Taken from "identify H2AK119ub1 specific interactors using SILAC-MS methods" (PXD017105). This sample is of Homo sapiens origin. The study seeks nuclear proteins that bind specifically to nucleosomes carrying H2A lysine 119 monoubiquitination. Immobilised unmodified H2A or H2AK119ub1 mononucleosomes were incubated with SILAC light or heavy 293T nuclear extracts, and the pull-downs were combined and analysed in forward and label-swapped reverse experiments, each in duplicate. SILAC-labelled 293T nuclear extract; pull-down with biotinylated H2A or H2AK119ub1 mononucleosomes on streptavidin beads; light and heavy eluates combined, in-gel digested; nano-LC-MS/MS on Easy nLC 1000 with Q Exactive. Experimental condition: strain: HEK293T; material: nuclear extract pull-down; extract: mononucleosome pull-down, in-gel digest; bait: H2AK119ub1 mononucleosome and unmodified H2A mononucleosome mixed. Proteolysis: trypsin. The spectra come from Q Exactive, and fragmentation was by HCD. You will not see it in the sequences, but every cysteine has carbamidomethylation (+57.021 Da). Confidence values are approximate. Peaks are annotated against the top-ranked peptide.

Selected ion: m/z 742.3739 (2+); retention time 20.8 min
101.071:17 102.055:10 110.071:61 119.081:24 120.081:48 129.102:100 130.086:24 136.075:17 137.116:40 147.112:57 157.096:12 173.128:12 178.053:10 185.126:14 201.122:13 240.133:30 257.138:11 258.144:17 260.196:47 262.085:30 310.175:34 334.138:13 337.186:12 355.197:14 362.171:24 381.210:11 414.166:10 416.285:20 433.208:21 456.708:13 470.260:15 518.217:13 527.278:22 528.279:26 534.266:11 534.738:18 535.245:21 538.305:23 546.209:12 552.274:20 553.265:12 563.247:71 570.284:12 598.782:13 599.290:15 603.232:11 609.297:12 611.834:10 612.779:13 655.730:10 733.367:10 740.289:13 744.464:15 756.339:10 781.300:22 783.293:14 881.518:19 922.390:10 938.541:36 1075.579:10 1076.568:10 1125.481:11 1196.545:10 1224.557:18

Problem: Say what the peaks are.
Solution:
| m/z | ion |
|---|---|
| 147.112 | y1 |
| 260.196 | y2 |
| 416.285 | y4 |
| 744.464 | y7 |
| 881.518 | y8 |
| 938.541 | y9 |
| 538.305 | y10++ |
| 611.834 | y11++ |
| 262.085 | b2 |
| 546.209 | b4 |
| 603.232 | b5 |
| 740.289 | b6 |
| 414.166 | b7++ |
| 534.738 | b9++ |
| 1125.481 | b10 |
| 563.247 | b10++ |
| 1224.557 | b11 |
| 612.779 | b11++ |
| 129.102 | y1-H2O |
| 130.086 | y1-NH3 |
| 922.390 | b8-H2O |
| 518.217 | a4 |
| 733.367 | precursor-H2O++ |
| 157.096 | GV internal |
| 173.128 | SL-CO internal |
| 201.122 | SL internal |
| 101.071 | immonium Q |
| 110.071 | immonium H |
| 120.081 | immonium F |

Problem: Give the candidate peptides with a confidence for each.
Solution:
1) TCFHGHSLQGVLK, 99%